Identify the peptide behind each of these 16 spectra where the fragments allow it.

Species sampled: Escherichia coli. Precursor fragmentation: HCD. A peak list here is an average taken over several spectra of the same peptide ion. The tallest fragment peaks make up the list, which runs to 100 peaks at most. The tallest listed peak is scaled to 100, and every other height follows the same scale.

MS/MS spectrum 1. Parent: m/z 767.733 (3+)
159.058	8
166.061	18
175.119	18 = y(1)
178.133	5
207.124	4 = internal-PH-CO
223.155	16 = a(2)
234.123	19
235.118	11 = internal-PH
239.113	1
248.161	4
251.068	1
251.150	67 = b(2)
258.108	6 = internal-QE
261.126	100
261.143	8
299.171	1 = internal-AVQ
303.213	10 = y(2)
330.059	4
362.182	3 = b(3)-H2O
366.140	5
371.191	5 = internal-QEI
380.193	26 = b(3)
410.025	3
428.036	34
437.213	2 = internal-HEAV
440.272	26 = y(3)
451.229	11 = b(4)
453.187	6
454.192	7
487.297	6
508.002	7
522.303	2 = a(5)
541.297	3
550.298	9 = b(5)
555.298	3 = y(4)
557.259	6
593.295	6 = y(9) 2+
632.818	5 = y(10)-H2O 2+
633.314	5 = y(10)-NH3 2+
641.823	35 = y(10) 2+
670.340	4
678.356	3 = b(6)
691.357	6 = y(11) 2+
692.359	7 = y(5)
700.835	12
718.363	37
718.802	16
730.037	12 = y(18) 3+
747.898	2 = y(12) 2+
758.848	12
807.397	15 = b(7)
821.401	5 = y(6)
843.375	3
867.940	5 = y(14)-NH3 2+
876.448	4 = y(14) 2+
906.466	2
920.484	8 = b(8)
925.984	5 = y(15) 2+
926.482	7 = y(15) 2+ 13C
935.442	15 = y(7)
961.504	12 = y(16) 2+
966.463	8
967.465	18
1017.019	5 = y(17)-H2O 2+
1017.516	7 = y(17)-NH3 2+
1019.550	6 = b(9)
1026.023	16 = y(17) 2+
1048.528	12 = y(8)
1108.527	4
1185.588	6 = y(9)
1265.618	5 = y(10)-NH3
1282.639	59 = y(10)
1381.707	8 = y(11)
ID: LHEAVQEIVPHLNEHDHKR (high, 99%)
Chemical formula: C100H157N33O30
Theoretical neutral mass: 2300.1774 Da
Matched intensity: 58%

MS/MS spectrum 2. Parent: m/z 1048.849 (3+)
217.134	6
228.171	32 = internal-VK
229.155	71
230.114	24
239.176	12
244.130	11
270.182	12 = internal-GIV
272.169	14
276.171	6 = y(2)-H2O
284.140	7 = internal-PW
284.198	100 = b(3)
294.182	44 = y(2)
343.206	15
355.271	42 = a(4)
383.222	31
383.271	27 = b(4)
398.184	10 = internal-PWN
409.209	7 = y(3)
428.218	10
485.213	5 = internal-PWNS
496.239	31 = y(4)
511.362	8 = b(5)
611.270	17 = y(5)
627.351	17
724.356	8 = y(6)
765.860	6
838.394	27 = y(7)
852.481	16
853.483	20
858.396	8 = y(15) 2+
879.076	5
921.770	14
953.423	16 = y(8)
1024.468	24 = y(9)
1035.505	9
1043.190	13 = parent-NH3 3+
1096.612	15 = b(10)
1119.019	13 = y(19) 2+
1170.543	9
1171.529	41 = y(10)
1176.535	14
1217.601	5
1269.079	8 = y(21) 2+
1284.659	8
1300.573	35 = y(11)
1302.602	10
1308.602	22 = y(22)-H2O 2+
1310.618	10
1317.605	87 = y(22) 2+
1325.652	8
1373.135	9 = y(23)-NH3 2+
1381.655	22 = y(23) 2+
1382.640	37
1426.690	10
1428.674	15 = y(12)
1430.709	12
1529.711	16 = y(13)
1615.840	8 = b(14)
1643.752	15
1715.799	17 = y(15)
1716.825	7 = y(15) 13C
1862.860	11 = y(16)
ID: LGIVKPWNSTWFAN(deam)TKEFADNLDSDFK (high, 98%)
Chemical formula: C146H210N34O44
Theoretical neutral mass: 3143.5240 Da
Matched intensity: 65%

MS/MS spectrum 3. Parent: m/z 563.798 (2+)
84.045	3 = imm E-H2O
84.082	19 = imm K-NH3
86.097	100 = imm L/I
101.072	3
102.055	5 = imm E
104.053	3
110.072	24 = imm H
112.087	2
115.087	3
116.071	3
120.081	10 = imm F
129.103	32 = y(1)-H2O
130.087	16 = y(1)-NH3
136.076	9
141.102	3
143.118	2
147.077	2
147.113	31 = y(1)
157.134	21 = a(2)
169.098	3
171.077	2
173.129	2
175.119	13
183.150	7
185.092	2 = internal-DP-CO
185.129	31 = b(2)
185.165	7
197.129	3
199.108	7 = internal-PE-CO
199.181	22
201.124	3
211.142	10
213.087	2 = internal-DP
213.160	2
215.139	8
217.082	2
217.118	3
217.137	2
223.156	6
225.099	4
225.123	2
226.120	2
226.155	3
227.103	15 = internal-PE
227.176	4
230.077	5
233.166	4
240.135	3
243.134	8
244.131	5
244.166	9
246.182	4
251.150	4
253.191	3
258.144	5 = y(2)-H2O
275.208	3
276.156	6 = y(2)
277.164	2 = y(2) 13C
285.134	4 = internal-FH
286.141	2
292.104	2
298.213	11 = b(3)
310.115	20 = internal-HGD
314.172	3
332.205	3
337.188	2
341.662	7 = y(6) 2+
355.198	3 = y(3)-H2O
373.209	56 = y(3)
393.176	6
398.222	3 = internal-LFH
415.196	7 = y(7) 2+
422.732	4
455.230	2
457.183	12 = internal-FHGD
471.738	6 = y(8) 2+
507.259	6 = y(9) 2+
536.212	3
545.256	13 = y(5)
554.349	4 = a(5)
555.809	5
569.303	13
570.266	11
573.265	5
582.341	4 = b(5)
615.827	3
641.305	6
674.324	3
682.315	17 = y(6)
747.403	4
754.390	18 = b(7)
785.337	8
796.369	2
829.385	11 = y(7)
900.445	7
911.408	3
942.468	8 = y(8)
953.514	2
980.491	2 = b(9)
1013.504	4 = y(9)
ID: LALFHGDPEK (high, 99%)
Chemical formula: C52H79N13O15
Theoretical neutral mass: 1125.5819 Da
Matched intensity: 66%

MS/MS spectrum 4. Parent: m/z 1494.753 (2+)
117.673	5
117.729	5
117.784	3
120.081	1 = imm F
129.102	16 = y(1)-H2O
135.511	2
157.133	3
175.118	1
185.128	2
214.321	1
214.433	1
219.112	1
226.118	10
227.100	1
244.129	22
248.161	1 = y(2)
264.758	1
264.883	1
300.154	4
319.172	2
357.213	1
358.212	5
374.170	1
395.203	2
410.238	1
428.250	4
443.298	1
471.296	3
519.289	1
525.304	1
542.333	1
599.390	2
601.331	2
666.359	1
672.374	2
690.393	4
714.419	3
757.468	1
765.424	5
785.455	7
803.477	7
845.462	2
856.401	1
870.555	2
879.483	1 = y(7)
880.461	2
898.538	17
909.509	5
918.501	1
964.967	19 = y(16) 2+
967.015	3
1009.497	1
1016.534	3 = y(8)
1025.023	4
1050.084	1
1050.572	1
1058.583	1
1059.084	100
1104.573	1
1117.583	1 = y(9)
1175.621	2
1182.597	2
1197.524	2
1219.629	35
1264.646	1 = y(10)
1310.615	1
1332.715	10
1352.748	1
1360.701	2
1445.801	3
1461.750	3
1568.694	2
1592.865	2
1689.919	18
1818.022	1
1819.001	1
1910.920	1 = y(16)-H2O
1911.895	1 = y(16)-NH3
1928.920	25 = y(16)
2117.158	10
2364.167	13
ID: KYVLAGEGNKAFTSEEFTHFLEELTK (fairly high, 90%)
Chemical formula: C137H206N32O43
Theoretical neutral mass: 2987.4917 Da
Matched intensity: 16%

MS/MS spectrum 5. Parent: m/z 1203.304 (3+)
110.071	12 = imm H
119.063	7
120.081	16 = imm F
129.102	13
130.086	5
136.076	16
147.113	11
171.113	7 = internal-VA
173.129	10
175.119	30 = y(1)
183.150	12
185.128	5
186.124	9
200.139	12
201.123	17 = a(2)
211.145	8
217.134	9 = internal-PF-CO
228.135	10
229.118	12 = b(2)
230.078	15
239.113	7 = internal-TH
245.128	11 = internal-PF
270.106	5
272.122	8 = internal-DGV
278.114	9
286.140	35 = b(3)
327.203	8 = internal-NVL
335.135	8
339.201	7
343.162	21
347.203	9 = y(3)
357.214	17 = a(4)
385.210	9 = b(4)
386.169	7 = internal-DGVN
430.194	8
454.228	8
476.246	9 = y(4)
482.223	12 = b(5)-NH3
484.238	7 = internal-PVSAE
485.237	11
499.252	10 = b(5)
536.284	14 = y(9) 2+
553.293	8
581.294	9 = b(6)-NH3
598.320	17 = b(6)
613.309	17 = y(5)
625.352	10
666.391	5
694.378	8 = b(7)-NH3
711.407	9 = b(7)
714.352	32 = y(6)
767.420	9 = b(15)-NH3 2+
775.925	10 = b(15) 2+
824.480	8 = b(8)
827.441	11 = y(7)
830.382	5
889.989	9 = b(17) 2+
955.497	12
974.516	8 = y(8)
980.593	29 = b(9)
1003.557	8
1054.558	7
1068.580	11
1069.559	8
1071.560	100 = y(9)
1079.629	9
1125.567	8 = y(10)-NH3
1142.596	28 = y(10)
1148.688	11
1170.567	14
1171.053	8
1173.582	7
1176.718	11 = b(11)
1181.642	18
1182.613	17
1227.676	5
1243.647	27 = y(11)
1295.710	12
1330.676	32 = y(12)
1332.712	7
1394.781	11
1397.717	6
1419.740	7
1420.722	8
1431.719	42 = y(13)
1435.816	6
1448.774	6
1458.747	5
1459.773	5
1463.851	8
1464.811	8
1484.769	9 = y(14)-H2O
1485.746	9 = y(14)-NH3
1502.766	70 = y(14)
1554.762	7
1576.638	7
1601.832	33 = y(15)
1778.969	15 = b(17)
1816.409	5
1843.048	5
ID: LDGVNVLLRPVSAESLDN(deam)LVATSTAPFITHETAR (high, 99%)
Chemical formula: C158H259N43O53
Theoretical neutral mass: 3606.8893 Da
Matched intensity: 63%

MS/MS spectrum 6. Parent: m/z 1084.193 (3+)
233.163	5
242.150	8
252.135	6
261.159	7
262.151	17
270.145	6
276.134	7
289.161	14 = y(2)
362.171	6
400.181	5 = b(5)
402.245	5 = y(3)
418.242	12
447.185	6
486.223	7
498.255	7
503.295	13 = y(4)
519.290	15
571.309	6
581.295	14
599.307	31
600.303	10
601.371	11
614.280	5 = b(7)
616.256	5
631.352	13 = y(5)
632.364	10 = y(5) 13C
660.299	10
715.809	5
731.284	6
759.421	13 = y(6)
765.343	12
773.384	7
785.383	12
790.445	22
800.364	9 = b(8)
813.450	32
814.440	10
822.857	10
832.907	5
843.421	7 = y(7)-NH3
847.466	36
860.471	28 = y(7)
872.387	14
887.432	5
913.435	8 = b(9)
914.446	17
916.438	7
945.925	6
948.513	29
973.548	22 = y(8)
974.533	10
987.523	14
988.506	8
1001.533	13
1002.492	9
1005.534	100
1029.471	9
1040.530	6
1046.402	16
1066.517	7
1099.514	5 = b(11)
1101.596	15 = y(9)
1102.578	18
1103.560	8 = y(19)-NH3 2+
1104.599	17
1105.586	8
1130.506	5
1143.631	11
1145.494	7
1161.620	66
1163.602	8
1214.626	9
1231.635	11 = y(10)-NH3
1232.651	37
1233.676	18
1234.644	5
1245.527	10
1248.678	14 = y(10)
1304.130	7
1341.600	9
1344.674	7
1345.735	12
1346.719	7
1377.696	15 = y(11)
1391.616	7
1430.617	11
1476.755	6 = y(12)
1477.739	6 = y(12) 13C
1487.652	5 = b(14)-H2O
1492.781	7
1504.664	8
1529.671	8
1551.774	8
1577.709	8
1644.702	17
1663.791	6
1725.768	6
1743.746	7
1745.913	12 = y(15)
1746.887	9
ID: LGGN(deam)GDVWLN(deam)ANEYPTAVEFQLTQQTLNR (medium, 75%); LGGN(deam)GDVWLNAN(deam)EYPTAVEFQLTQQTLNR (very low, 25%)
Same sequence; the site is what is uncertain.

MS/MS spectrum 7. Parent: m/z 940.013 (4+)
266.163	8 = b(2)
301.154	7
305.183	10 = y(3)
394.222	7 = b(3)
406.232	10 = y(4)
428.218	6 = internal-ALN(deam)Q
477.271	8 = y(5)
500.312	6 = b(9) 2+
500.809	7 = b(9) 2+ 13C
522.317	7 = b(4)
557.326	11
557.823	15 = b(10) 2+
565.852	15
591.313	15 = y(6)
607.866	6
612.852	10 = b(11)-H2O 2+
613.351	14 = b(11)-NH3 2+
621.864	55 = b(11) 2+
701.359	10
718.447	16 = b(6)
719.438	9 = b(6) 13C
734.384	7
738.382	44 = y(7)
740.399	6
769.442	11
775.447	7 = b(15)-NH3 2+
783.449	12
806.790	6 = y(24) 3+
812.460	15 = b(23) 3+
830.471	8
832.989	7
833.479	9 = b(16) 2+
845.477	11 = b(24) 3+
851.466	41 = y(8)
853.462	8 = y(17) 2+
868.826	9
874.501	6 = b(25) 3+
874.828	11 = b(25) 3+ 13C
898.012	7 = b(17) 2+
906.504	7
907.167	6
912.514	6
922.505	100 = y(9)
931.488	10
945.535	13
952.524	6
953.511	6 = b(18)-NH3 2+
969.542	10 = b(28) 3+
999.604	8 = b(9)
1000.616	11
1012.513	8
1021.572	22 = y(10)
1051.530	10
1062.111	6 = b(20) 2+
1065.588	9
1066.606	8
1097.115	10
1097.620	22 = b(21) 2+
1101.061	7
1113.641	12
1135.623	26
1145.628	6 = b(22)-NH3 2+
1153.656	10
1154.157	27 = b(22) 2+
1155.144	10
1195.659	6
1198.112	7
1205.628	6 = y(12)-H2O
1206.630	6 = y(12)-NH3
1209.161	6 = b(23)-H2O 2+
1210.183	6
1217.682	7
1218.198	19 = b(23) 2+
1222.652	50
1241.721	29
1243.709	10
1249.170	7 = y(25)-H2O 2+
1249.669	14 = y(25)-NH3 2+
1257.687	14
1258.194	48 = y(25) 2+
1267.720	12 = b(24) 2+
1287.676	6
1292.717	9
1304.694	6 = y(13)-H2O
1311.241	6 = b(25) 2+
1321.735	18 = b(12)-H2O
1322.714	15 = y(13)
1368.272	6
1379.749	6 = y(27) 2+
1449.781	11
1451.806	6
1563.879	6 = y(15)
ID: KHQKPVPALN(deam)QPGGIVEKEAAIQVSN(deam)VAIFNATTGK (high, 98%)
Chemical formula: C167H274N46O52
Theoretical neutral mass: 3756.0210 Da
Matched intensity: 63%

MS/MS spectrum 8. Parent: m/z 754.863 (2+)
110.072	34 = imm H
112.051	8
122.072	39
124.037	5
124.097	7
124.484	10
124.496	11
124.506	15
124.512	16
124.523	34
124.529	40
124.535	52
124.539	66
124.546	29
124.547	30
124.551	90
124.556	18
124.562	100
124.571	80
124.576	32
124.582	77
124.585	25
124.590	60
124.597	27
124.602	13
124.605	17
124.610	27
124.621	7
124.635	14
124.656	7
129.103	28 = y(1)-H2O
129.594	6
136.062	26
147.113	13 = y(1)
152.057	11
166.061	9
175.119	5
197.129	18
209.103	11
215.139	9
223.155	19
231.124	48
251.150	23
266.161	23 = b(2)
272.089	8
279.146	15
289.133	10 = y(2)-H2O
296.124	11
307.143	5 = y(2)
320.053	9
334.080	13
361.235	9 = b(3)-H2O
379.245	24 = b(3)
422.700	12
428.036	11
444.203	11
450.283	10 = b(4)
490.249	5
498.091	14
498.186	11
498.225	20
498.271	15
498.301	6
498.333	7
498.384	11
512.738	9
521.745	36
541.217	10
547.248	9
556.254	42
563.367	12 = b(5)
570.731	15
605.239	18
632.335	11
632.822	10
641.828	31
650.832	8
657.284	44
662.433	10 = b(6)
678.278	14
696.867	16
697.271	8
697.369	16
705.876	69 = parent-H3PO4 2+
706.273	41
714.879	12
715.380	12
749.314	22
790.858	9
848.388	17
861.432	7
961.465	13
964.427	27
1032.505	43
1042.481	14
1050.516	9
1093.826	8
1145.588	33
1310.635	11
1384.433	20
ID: KHIALVAHDH(ph)C(cam)K (fairly high, 90%)
Chemical formula: C62H102N21O19PS
Theoretical neutral mass: 1507.7119 Da
Matched intensity: 12%

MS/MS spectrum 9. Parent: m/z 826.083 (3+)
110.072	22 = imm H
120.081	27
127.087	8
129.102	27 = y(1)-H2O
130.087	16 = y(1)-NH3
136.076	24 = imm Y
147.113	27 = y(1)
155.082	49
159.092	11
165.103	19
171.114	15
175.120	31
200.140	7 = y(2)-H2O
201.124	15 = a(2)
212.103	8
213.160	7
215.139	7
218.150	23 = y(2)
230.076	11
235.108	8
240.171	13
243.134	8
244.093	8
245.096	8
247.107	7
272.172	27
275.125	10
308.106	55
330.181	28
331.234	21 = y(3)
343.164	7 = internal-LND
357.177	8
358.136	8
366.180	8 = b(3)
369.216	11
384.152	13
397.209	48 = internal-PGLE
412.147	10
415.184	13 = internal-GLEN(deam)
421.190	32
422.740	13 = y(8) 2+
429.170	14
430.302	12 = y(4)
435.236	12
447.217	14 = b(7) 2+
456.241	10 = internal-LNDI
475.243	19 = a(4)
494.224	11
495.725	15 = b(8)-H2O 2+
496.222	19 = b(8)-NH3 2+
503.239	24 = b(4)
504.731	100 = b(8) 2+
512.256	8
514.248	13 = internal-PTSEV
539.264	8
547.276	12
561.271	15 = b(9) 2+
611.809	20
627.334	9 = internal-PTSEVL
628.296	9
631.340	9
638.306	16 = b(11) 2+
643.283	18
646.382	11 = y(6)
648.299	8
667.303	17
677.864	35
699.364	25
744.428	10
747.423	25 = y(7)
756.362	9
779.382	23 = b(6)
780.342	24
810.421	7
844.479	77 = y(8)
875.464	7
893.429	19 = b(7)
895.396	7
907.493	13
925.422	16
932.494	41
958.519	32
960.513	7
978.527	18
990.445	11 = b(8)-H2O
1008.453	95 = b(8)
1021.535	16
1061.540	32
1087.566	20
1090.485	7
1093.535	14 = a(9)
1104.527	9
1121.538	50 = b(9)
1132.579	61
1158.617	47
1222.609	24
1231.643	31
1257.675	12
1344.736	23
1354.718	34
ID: LDHHYLNDIPGLEN(deam)PTSEVLAK (high, 98%)
Chemical formula: C110H170N28O37
Theoretical neutral mass: 2475.2282 Da
Matched intensity: 43%

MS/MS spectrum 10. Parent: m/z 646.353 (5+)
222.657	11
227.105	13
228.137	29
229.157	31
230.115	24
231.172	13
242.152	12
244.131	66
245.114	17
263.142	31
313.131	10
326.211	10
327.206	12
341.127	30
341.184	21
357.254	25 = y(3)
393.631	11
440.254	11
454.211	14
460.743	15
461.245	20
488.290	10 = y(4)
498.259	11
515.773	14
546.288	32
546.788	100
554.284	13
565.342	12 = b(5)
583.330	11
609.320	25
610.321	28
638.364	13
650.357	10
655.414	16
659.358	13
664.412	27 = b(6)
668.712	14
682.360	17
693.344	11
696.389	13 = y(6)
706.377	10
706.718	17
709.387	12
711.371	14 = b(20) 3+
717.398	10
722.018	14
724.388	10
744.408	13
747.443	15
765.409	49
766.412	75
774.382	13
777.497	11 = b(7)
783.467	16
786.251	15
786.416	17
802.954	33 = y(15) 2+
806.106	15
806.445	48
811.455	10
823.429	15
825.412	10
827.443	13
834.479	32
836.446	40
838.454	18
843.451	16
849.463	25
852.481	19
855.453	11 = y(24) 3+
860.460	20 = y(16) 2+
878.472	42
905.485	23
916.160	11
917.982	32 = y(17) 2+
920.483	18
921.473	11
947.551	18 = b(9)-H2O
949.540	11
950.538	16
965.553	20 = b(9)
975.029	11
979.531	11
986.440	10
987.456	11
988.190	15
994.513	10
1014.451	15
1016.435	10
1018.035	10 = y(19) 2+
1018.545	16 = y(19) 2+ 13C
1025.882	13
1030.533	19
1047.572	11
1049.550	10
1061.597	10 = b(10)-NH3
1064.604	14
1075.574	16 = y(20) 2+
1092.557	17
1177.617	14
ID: KIPPEVLTSLN(deam)SIDDPARLADTIAAHMPLK (fairly high, 90%)
Chemical formula: C143H239N37O45S
Theoretical neutral mass: 3226.7272 Da
Matched intensity: 16%

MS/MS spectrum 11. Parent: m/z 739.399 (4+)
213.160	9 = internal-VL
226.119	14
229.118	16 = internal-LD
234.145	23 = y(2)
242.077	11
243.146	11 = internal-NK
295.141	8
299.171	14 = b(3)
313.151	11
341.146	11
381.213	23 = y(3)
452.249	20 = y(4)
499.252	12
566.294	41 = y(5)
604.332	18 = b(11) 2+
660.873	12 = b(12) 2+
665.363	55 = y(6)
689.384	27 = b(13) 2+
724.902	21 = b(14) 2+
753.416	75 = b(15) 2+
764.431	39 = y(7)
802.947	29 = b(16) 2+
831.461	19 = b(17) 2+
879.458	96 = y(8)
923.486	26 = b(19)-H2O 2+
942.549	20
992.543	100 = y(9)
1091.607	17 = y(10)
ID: LANKPGVHIYNLGAGVGN(deam)SVLDVVNAFSK (high, 99%)
Chemical formula: C133H212N36O40
Theoretical neutral mass: 2953.5662 Da
Matched intensity: 89%

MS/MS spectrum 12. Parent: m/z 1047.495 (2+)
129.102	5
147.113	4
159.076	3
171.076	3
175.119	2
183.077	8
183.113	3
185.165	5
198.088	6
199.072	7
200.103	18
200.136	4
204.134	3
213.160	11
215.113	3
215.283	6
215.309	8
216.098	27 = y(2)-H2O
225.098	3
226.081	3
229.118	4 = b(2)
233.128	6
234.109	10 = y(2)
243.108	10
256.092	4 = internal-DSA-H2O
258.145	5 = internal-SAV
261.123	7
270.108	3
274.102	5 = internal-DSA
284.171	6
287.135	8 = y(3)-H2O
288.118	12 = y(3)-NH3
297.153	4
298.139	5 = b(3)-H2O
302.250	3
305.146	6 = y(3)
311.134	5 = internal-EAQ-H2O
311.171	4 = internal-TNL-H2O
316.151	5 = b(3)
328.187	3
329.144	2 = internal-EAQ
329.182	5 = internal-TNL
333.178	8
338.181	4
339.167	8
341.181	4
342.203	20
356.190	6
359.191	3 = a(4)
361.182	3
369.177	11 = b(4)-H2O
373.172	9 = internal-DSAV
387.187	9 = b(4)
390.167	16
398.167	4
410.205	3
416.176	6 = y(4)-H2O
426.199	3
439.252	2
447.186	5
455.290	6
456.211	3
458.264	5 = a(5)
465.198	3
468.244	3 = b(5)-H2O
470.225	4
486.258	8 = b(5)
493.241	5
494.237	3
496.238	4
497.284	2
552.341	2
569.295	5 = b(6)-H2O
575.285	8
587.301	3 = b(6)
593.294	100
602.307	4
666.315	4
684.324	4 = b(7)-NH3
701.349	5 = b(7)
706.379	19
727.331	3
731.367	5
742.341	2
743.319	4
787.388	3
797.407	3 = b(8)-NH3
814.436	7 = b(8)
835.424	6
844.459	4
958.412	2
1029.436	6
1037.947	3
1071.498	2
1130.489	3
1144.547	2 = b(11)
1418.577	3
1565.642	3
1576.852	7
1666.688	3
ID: LDSAVTNLNN(deam)TTTNLSEAQS (low, 50%); LDSAVTNLN(deam)NTTTNLSEAQS (low, 40%); LDSAVTNLNNTTTN(deam)LSEAQS (very low, 5%)
Same sequence; the site is what is uncertain.

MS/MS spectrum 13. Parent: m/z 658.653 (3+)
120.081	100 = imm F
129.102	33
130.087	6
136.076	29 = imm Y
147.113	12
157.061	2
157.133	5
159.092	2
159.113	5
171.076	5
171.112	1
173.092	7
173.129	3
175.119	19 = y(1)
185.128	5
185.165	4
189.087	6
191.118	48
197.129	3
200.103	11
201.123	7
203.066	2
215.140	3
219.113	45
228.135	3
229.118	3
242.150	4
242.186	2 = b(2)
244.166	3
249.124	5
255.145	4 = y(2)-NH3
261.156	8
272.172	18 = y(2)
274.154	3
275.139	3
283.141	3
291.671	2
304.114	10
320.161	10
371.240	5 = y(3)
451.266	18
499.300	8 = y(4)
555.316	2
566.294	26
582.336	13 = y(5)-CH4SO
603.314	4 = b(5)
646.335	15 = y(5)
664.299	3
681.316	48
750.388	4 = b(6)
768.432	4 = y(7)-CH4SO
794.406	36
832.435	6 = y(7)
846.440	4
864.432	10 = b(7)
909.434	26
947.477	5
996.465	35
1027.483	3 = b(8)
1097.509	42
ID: KLMTEFNYN(deam)SVM(ox)QVPR (high, 99%)
Chemical formula: C86H136N22O27S2
Theoretical neutral mass: 1972.9387 Da
Matched intensity: 32%

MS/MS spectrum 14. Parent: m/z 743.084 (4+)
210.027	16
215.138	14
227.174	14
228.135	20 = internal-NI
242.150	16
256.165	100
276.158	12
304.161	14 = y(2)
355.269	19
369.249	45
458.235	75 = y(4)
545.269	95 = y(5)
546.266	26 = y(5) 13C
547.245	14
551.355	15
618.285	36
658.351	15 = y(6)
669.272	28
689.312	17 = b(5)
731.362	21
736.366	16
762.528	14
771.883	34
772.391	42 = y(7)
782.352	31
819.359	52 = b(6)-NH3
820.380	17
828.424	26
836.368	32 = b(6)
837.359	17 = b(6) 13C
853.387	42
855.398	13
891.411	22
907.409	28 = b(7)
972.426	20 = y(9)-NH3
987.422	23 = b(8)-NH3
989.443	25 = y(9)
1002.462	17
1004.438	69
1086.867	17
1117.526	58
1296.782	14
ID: KWDMQFAPSIC(cam)QQC(cam)SIGC(cam)NISPGER (fairly high, 90%)
Chemical formula: C124H193N37O40S4
Theoretical neutral mass: 2968.3088 Da
Matched intensity: 40%

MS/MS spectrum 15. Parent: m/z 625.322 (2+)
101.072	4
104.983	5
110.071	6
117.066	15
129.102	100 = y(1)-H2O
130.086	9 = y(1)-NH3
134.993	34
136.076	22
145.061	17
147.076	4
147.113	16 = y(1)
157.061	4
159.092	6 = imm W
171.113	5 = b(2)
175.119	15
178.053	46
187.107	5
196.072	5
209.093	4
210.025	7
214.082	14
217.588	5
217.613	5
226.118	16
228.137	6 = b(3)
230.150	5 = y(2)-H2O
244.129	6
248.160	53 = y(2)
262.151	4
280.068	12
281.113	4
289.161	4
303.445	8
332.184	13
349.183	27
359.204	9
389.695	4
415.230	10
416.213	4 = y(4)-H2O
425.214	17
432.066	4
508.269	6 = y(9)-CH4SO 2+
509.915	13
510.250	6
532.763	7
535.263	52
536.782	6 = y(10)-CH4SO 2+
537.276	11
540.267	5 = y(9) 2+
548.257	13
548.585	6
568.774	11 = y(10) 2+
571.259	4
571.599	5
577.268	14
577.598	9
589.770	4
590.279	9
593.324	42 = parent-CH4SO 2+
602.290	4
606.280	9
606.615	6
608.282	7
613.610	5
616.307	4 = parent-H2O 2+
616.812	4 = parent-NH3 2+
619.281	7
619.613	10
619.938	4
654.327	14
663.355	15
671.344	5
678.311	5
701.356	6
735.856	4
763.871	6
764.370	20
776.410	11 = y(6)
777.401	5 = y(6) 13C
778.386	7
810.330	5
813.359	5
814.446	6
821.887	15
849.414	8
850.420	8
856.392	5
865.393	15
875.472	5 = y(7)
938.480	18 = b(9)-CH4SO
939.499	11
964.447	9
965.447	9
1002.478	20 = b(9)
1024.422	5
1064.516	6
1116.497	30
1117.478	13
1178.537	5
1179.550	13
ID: LGGM(ox)VWRADTK (fairly high, 90%)
Chemical formula: C54H88N16O16S
Theoretical neutral mass: 1248.6285 Da
Matched intensity: 30%

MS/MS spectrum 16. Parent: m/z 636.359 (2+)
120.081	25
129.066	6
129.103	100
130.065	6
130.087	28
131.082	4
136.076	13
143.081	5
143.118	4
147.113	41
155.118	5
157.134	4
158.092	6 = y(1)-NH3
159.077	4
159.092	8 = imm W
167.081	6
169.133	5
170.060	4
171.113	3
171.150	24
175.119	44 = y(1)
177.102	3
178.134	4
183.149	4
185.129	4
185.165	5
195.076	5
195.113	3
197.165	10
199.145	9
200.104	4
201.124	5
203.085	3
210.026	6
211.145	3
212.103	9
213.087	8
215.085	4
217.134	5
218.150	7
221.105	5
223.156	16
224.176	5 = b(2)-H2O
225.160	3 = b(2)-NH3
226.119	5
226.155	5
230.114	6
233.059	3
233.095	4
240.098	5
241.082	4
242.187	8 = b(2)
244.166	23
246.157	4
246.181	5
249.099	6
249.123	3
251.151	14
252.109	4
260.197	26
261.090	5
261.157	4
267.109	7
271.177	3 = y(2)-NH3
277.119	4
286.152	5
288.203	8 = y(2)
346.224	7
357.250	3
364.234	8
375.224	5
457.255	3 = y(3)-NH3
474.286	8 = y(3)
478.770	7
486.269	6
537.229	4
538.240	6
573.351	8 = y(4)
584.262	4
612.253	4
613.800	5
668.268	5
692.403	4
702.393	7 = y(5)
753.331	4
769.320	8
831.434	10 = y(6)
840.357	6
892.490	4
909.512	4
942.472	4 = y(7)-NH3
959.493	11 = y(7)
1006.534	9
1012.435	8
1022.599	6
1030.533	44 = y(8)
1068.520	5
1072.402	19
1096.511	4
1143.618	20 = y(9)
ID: KLAQEEVWIR (high, 99%)
Chemical formula: C58H94N16O16
Theoretical neutral mass: 1270.7034 Da
Matched intensity: 22%